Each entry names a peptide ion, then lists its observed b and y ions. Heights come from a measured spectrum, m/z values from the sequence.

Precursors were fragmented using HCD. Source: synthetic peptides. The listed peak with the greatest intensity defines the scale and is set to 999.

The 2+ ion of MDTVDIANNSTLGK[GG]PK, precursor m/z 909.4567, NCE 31
147.11 (80) y1
244.17 (619) y2
247.07 (260) b2
348.12 (529) b3
447.19 (80) b4
486.30 (120) y3
543.32 (360) y4
562.22 (470) b5
656.41 (130) y5
675.30 (130) b6
746.34 (50) b7
757.46 (100) y6
844.49 (220) y7
958.53 (220) y8
1072.57 (440) y9
1143.61 (999) y10
1256.70 (240) y11
1371.72 (320) y12
1571.84 (50) y14

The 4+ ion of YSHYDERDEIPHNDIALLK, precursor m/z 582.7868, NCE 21
147.11 (30) y1
251.10 (30) b2
388.16 (20) b3
510.80 (10) y9²⁺
511.95 (10) y13³⁺
514.89 (70) b12³⁺
552.91 (30) b13³⁺
554.97 (999) y14³⁺
567.34 (10) y10²⁺
591.25 (40) b14³⁺
593.31 (10) y15³⁺
598.24 (20) b9²⁺
628.94 (10) b15³⁺
647.66 (80) y16³⁺
652.62 (30) b16³⁺
654.78 (20) b10²⁺
666.25 (310) b5
672.43 (20) y6
690.32 (30) b17³⁺
693.35 (100) y17³⁺
703.30 (10) b11²⁺
722.36 (50) y18³⁺
786.47 (40) y7
1034.97 (20) b17²⁺

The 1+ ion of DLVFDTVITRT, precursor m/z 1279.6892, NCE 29
229.12 (30) b2
276.17 (20) y2
328.19 (60) b3
377.21 (40) y3
475.26 (20) b4
490.30 (30) y4
589.37 (70) y5
590.28 (20) b5
690.41 (999) y6
691.33 (100) b6
790.40 (80) b7
805.44 (40) y7
903.48 (30) b8
952.51 (20) y8
1004.53 (20) b9
1051.58 (20) y9
1160.63 (160) b10
1164.66 (529) y10

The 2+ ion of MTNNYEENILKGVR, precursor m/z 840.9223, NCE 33
175.12 (330) y1
233.10 (200) b2
274.19 (80) y2
331.21 (799) y3
347.14 (100) b3
459.30 (430) y4
461.18 (160) b4
464.78 (20) y8²⁺
529.30 (40) y9²⁺
572.39 (430) y5
610.84 (90) y10²⁺
624.24 (120) b5
667.86 (110) y11²⁺
685.47 (170) y6
724.88 (150) y12²⁺
775.40 (140) y13²⁺
799.51 (410) y7
928.56 (629) y8
996.37 (10) b8
1057.60 (999) y9
1109.46 (30) b9
1220.66 (480) y10
1334.71 (260) y11
1448.75 (150) y12
1506.73 (20) b13
1549.80 (20) y13

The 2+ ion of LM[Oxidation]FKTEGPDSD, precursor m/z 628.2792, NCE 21
221.08 (190) y2
261.13 (509) b2
408.20 (50) b3
433.16 (60) y4
460.73 (40) b8²⁺
490.18 (180) y5
518.24 (300) b9²⁺
561.76 (569) b10²⁺
571.74 (180) y10²⁺
720.27 (50) y7
766.38 (210) b6
823.40 (150) b7
848.36 (130) y8
995.43 (999) y9
1035.48 (150) b9

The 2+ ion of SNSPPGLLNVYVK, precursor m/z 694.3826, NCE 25
147.11 (30) y1
202.08 (100) b2
246.18 (20) y2
289.11 (80) b3
386.17 (10) b4
409.24 (30) y3
501.80 (60) y9²⁺
550.33 (999) y10²⁺
593.85 (170) y11²⁺
622.36 (20) y5
653.33 (10) b7
735.44 (40) y6
905.55 (30) y8
1002.60 (170) y9
1099.65 (100) y10
1186.68 (30) y11

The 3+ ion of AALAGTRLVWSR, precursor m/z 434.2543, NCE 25
143.08 (120) b2
175.12 (10) y1
256.17 (70) b3
327.20 (20) b4
448.23 (30) y3
459.27 (20) y7²⁺
487.78 (509) y8²⁺
523.30 (999) y9²⁺
579.84 (919) y10²⁺
615.36 (190) y11²⁺
660.38 (10) y5

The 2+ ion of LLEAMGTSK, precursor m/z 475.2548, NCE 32
147.11 (50) y1
227.18 (290) b2
234.14 (140) y2
262.13 (10) y5²⁺
335.19 (90) y3
356.22 (30) b3
392.21 (240) y4
418.71 (10) y8²⁺
523.25 (240) y5
594.29 (410) y6
723.33 (999) y7
836.42 (270) y8

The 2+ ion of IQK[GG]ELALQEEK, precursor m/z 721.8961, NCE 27
147.11 (80) y1
242.15 (420) b2
276.16 (140) y2
405.20 (130) y3
484.29 (340) b3
533.26 (230) y4
601.32 (559) y9²⁺
613.33 (120) b4
646.34 (270) y5
648.84 (10) b10²⁺
665.35 (490) y10²⁺
717.38 (420) y6
726.41 (120) b5
797.45 (150) b6
830.46 (380) y7
910.54 (120) b7
959.50 (649) y8
1038.59 (60) b8
1167.64 (70) b9
1201.64 (999) y9
1296.68 (50) b10
1329.70 (30) y10